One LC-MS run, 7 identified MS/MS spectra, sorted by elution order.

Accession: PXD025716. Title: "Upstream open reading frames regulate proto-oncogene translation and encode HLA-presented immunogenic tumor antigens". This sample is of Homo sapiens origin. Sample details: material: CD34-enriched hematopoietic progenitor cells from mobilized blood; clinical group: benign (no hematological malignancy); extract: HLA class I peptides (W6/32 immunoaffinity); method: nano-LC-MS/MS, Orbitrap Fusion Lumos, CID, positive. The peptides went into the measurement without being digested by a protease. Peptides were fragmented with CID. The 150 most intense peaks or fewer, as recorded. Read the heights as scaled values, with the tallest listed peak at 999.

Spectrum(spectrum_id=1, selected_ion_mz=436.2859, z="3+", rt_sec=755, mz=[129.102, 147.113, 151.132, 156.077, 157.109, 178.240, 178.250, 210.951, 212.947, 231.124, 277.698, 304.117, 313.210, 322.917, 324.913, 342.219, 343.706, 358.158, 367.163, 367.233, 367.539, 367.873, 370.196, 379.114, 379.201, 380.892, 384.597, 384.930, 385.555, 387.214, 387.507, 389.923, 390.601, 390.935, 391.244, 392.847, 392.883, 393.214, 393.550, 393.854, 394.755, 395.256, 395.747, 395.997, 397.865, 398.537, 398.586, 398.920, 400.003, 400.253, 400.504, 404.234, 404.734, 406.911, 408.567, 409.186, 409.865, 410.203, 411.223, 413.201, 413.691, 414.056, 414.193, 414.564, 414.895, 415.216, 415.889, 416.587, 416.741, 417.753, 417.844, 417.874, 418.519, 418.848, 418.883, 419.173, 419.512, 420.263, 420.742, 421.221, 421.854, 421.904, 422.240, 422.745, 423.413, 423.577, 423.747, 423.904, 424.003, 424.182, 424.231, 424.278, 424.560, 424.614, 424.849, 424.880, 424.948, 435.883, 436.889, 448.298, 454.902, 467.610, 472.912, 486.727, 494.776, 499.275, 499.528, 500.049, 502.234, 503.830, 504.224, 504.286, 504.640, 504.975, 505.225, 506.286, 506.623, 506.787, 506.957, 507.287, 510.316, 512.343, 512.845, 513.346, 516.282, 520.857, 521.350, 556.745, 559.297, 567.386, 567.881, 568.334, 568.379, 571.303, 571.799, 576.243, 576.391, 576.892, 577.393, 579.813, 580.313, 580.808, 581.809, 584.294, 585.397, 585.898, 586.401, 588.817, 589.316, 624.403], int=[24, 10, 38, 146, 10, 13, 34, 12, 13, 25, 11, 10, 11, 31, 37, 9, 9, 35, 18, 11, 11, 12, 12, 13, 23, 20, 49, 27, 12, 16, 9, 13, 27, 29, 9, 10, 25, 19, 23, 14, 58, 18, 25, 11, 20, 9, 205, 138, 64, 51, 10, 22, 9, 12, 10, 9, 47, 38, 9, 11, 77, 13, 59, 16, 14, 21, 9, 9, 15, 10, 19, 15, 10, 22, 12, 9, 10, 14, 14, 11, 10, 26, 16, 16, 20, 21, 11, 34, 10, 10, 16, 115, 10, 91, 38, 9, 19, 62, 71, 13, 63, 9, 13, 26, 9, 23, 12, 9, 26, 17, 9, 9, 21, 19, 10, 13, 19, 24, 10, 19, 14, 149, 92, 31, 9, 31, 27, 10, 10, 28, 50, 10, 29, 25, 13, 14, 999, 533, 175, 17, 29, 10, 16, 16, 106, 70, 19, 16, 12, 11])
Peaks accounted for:
- 156.077: y1 +H
- 313.210: b2 +RR
- 157.109: b2²⁺
- 277.698: b4²⁺ +IK
- 342.219: b5²⁺ +E
- 448.298: b7²⁺ +IV
- 512.343: b8²⁺ +K
- 576.391: b9²⁺ +K
- 503.830: b8-NH3²⁺
- 567.386: b9-H2O²⁺
- 567.881: b9-NH3²⁺
- 512.845: b8²⁺ 13C
- 513.346: b8²⁺ 13C2
- 568.379: b9-NH3²⁺ 13C
- 576.892: b9²⁺ 13C
- 577.393: b9²⁺ 13C2
Putative peptide: RRIKEIVKKH
Certainty: highly likely, 95%
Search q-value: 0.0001; Measured neutral mass: 1305.836 Da

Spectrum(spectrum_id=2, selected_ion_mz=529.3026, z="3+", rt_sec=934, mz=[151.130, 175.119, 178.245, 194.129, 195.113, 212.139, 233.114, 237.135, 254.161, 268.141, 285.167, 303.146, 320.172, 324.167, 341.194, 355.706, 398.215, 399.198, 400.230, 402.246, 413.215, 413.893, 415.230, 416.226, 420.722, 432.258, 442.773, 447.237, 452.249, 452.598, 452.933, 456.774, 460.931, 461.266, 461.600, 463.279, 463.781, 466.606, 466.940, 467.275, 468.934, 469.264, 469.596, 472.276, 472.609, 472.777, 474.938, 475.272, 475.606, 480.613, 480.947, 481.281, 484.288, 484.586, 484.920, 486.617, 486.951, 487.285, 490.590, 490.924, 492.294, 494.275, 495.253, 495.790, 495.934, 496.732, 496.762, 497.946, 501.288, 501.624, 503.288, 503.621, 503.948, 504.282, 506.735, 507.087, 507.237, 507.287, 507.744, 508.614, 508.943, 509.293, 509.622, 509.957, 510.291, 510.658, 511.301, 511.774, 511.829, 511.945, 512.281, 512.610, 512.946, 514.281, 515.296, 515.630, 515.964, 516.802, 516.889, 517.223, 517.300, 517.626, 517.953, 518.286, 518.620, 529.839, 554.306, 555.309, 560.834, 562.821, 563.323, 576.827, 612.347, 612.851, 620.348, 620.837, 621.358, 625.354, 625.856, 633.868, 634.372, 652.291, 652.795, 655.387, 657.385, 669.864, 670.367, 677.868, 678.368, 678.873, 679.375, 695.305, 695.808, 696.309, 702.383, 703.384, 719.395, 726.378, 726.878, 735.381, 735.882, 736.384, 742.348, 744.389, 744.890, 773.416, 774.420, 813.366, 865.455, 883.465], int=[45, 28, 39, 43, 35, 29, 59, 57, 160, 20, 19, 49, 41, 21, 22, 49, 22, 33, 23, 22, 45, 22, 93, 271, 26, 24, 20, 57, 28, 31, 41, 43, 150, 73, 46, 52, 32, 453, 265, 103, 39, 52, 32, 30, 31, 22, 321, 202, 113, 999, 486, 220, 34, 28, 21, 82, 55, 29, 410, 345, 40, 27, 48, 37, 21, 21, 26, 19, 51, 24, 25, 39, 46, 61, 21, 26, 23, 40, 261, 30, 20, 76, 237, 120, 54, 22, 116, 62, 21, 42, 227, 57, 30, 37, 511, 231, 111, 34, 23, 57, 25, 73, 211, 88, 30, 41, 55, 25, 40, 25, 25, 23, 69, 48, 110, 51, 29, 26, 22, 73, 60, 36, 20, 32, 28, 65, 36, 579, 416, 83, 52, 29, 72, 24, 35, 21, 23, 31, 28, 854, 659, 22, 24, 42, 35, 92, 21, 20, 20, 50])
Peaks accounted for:
- 400.230: y3 +PRQ
- 554.306: y5 +GP
- 355.706: y6²⁺ +R
- 507.287: y8²⁺ +FR
- 633.868: y10²⁺ +PR
- 320.172: b2 +YR
- 516.802: b7²⁺
- 285.167: y2-H2O
- 576.827: y9-NH3²⁺
- 625.354: y10-NH3²⁺
- 303.146: b2-NH3
- 702.383: b5-H2O
- 517.300: b7²⁺ 13C
- 555.309: y5 13C
- 625.856: y10-NH3²⁺ 13C
- 634.372: y10²⁺ 13C
- 703.384: b5-H2O 13C
Putative peptide: YRPRFRRGPPRQ
Certainty: highly likely, 90%
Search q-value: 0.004; Source protein: Y-box-binding protein 1 (YBX1, P67809); Residues: 241-252; Species: Homo sapiens; Measured neutral mass: 1584.886 Da

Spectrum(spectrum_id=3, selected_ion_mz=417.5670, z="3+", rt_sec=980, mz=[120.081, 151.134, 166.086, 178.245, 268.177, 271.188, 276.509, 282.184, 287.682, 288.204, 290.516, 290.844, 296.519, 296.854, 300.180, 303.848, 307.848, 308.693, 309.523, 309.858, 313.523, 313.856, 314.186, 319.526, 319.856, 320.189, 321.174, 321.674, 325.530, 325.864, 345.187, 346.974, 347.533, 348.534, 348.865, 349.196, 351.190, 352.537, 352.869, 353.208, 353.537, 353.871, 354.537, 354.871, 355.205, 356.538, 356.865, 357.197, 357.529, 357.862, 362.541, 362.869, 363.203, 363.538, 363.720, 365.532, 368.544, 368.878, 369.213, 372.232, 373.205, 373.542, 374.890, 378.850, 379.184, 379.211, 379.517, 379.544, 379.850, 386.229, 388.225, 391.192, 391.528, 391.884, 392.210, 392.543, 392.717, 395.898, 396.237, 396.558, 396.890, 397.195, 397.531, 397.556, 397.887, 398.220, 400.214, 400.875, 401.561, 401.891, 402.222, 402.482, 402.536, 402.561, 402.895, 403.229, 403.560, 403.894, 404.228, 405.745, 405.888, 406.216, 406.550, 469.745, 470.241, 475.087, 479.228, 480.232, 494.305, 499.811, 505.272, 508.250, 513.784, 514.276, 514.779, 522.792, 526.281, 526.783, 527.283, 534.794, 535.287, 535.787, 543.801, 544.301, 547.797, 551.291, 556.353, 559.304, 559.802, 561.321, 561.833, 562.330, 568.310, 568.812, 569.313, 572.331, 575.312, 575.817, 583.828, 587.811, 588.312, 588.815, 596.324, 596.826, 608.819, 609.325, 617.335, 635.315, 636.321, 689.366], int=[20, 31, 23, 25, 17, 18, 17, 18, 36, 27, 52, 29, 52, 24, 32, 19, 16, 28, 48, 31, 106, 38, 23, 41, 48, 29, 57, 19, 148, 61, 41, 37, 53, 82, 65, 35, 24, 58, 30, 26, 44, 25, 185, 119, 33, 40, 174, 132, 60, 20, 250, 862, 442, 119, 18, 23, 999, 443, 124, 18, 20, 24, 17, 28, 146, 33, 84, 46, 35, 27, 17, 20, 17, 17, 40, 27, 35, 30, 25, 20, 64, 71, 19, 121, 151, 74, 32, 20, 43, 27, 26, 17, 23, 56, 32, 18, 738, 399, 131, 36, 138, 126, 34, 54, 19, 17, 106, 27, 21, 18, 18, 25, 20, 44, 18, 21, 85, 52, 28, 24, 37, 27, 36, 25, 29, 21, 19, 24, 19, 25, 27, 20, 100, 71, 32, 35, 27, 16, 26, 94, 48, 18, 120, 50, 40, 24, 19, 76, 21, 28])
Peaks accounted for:
- 166.086: y1 +F
- 635.315: y5
- 469.745: y7²⁺ +FR
- 547.797: y8²⁺ +R
- 365.532: y8³⁺
- 308.693: b4²⁺
- 300.180: b4-NH3²⁺
- 534.794: b8-NH3²⁺
- 120.081: F immonium
- 636.321: y5 13C
Putative peptide: RRFRPRSEF
Certainty: highly likely, 90%
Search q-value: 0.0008; Source protein: Cullin-7 (CUL7, Q14999); Residues: 355-363; Species: Homo sapiens; Measured neutral mass: 1249.679 Da

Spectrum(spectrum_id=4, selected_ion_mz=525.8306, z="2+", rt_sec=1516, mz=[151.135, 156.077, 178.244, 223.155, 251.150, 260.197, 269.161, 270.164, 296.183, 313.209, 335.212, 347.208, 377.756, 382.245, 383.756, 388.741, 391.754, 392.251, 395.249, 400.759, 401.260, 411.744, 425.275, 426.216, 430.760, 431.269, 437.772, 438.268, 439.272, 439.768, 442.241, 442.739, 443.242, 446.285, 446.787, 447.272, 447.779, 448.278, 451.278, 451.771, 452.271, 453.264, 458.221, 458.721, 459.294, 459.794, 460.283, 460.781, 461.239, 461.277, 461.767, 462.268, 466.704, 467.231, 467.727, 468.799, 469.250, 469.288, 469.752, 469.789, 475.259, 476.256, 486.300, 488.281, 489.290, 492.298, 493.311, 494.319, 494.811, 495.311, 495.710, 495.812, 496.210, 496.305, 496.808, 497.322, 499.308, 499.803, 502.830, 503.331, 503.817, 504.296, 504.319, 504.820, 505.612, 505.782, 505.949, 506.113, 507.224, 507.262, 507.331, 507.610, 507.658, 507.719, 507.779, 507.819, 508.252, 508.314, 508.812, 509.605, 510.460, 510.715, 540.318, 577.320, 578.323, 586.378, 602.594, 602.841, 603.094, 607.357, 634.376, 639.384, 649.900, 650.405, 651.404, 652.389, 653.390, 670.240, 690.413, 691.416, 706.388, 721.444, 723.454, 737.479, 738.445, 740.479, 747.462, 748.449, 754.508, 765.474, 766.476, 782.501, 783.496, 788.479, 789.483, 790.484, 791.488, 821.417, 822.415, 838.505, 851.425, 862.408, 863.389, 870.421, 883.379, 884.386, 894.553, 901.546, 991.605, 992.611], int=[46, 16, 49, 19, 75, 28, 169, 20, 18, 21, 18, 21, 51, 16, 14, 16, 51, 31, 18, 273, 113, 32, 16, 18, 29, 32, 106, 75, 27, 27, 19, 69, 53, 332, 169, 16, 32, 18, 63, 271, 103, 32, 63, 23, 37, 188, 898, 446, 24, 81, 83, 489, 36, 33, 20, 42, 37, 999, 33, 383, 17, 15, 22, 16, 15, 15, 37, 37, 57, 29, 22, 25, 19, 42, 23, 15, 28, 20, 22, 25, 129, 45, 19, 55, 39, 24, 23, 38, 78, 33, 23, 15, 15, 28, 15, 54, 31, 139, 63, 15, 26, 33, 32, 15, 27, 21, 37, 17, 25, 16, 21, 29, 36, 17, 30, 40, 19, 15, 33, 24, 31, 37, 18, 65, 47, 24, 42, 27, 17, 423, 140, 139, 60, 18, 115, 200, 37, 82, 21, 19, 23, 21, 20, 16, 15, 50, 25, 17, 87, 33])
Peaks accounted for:
- 269.161: y2 +HL
- 382.245: y3 +L
- 540.318: y5 +GT
- 639.384: y6 +V
- 738.445: y7 +V
- 894.553: y8 +R
- 447.779: y8²⁺
- 313.209: b2 +RR
- 335.212: b6²⁺
- 782.501: b7 +L
- 391.754: b7²⁺
- 460.283: b8²⁺ +H
- 251.150: y2-H2O
- 296.183: b2-NH3
- 395.249: b3-NH3
- 494.319: b4-NH3
- 651.404: b6-H2O
- 652.389: b6-NH3
- 765.474: b7-NH3
- 901.546: b8-H2O
- 451.278: b8-H2O²⁺
- 451.771: b8-NH3²⁺
- 754.508: a7
- 270.164: y2 13C
- 448.278: y8²⁺ 13C
- 452.271: b8-NH3²⁺ 13C
- 460.781: b8²⁺ 13C
- 653.390: b6-NH3 13C
- 766.476: b7-NH3 13C
Putative peptide: RRVVGTLHL
Certainty: almost certain, 99%
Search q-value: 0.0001; Source protein: Glutaminyl-peptide cyclotransferase (QPCT, Q16769); Residues: 7-15; Species: Homo sapiens; Measured neutral mass: 1049.647 Da

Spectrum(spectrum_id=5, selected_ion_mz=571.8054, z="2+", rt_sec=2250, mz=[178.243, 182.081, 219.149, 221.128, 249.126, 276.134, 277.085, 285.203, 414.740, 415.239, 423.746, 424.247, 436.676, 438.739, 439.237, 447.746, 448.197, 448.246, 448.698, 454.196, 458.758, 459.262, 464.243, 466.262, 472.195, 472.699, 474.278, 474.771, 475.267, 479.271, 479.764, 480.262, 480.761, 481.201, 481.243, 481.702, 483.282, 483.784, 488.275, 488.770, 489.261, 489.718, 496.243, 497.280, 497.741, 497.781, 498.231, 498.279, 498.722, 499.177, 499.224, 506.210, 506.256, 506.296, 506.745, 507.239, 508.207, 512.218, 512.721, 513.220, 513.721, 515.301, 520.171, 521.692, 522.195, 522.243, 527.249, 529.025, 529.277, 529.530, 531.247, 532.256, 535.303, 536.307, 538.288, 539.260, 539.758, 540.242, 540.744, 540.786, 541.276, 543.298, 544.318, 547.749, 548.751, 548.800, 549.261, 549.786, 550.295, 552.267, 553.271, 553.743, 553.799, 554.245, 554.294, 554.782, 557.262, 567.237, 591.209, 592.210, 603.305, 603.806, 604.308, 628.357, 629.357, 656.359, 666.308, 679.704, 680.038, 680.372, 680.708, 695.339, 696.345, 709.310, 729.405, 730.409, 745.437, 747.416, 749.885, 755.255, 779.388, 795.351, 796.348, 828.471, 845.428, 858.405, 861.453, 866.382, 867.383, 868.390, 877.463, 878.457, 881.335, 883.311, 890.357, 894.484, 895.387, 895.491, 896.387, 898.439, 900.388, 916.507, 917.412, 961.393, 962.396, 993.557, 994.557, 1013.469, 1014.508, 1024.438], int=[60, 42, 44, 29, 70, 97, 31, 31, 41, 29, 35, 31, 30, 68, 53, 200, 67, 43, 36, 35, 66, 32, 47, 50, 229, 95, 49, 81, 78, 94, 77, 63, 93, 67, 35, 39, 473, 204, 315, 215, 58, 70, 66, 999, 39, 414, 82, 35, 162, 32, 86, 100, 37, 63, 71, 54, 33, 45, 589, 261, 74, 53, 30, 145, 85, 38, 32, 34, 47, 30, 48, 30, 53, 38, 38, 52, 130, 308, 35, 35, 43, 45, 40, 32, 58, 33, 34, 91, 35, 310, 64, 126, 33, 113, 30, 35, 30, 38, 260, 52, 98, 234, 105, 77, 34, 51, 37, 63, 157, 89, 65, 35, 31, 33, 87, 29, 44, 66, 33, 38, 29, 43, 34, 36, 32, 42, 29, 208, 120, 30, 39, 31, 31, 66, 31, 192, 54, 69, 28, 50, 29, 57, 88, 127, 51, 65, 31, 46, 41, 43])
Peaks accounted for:
- 249.126: y2 +VM
- 695.339: y6
- 858.405: y7 +Y
- 1014.508: y8 +R
- 285.203: b2 +KR
- 747.416: b6
- 894.484: b7 +F
- 447.746: b7²⁺
- 993.557: b8 +V
- 497.280: b8²⁺
- 628.357: b5-H2O
- 729.405: b6-H2O
- 877.463: b7-NH3
- 438.739: b7-H2O²⁺
- 488.275: b8-H2O²⁺
- 488.770: b8-NH3²⁺
- 439.237: b7-H2O²⁺ 13C
- 448.246: b7²⁺ 13C
- 497.781: b8²⁺ 13C
- 498.279: b8²⁺ 13C2
- 629.357: b5-H2O 13C
- 696.345: y6 13C
- 730.409: b6-H2O 13C
- 895.491: b7 13C
- 994.557: b8 13C
Putative peptide: KRYPTTFVM
Certainty: almost certain, 99%
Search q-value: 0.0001; Source protein: PRA1 family protein 3 (ARL6IP5, O75915); Residues: 95-103; Species: Homo sapiens; Measured neutral mass: 1141.596 Da

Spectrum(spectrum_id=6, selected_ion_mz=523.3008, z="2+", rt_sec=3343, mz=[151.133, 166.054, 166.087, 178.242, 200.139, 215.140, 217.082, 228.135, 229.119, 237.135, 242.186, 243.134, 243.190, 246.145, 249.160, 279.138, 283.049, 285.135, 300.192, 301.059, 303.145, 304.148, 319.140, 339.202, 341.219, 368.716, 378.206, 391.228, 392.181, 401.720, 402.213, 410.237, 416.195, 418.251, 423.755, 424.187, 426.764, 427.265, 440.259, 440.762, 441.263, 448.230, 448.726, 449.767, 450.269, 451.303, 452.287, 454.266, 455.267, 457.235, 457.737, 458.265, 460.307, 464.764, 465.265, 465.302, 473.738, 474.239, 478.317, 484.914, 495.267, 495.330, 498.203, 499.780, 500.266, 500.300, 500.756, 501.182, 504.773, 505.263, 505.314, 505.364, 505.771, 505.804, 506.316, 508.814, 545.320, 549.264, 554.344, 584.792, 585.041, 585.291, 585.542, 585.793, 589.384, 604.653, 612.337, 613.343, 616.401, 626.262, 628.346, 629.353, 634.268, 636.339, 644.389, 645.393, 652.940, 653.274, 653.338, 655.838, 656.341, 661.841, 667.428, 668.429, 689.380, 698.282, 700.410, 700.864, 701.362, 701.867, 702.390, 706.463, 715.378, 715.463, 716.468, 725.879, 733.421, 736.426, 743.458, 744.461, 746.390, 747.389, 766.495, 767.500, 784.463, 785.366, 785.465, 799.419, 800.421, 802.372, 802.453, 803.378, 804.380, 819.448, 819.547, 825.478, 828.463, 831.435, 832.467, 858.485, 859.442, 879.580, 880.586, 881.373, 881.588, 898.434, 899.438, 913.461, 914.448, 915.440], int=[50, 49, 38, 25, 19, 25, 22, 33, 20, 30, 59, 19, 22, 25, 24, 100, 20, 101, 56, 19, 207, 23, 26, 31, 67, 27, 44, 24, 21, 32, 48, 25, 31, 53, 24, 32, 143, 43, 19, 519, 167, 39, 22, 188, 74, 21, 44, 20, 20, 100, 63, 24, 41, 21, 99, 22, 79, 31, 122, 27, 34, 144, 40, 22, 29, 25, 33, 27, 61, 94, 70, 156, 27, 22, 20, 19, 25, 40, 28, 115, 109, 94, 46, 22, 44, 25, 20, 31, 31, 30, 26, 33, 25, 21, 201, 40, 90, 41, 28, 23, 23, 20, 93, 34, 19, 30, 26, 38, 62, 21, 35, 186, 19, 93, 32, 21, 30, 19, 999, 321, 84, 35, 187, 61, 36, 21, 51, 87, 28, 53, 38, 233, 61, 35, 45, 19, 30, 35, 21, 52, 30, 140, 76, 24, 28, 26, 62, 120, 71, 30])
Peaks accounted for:
- 166.087: y1 +F
- 303.145: y2 +H
- 402.213: y3 +V
- 832.467: y7
- 545.320: b5
- 644.389: b6 +V
- 743.458: b7 +V
- 440.762: b8²⁺ +H
- 285.135: y2-H2O
- 715.463: a7
- 304.148: y2 13C
- 441.263: b8²⁺ 13C
- 645.393: b6 13C
- 716.468: a7 13C
- 744.461: b7 13C
Putative peptide: GRLFAVVHF
Certainty: almost certain, 98%
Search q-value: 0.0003; Source protein: Large ribosomal subunit protein bL21m (MRPL21, Q7Z2W9); Residues: 93-101; Species: Homo sapiens; Measured neutral mass: 1044.587 Da

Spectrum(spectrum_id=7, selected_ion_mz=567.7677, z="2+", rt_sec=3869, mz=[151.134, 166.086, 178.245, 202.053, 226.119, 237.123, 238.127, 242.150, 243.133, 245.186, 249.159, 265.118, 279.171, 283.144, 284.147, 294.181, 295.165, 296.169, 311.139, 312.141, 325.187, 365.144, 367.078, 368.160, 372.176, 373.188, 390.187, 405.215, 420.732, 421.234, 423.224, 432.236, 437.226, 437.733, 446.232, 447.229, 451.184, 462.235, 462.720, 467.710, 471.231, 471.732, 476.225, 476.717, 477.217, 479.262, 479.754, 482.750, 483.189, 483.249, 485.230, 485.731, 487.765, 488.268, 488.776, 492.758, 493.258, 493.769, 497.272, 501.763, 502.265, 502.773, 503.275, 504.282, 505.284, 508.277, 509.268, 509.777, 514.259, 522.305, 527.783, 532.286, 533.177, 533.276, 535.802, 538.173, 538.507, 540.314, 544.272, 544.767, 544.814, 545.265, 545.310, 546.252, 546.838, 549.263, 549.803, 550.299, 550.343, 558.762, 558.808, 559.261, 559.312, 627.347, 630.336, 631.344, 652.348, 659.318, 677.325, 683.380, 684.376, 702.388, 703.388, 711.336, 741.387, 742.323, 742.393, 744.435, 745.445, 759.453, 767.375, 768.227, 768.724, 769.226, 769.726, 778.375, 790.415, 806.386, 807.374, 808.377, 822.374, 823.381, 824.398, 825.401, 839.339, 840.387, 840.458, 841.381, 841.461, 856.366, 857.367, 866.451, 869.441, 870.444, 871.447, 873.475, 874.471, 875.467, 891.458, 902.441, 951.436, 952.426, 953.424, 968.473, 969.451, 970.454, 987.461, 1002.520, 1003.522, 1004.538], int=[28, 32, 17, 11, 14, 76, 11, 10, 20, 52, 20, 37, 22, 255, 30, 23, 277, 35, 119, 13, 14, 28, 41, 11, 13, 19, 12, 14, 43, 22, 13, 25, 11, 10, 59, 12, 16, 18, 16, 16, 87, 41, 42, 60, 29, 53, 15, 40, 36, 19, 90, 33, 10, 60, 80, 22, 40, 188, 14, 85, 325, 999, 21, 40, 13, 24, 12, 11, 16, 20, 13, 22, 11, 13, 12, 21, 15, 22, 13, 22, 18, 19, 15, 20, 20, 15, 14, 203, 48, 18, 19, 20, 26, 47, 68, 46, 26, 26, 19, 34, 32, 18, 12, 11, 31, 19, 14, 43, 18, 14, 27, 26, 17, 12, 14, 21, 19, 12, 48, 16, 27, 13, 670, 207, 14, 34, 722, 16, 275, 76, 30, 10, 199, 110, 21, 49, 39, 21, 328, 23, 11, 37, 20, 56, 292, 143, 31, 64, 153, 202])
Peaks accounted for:
- 166.086: y1 +F
- 279.171: y2 +L
- 652.348: y5 +KMN
- 767.375: y6 +D
- 824.398: y7 +G
- 987.461: y8 +Y
- 311.139: b2 +FY
- 368.160: b3 +G
- 483.189: b4 +D
- 742.323: b6 +KM
- 856.366: b7 +N
- 969.451: b8 +L
- 485.230: b8²⁺
- 806.386: y7-H2O
- 807.374: y7-NH3
- 839.339: b7-NH3
- 951.436: b8-H2O
- 952.426: b8-NH3
- 476.225: b8-H2O²⁺
- 476.717: b8-NH3²⁺
- 283.144: a2
- 558.762: p-H2O²⁺
- 284.147: a2 13C
- 312.141: b2 13C
- 477.217: b8-NH3²⁺ 13C
- 485.731: b8²⁺ 13C
- 559.261: p-H2O²⁺ 13C
- 808.377: y7-NH3 13C
- 825.401: y7 13C
- 857.367: b7 13C
- 953.424: b8-NH3 13C
- 970.454: b8 13C
Putative peptide: FYGDKMNLF
Certainty: almost certain, 99%
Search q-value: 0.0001; Source protein: Serine/threonine-protein kinase Nek6 (NEK6, Q9HC98); Residues: 247-255; Species: Homo sapiens; Measured neutral mass: 1133.521 Da
Probable second peptide in the scan: RLDELGGVYL, 2+, precursor 567.81. Ions: y2 295.165, y5 508.277, b4 514.259, b5 627.347, b7 741.387, b8 840.458, b9 1003.522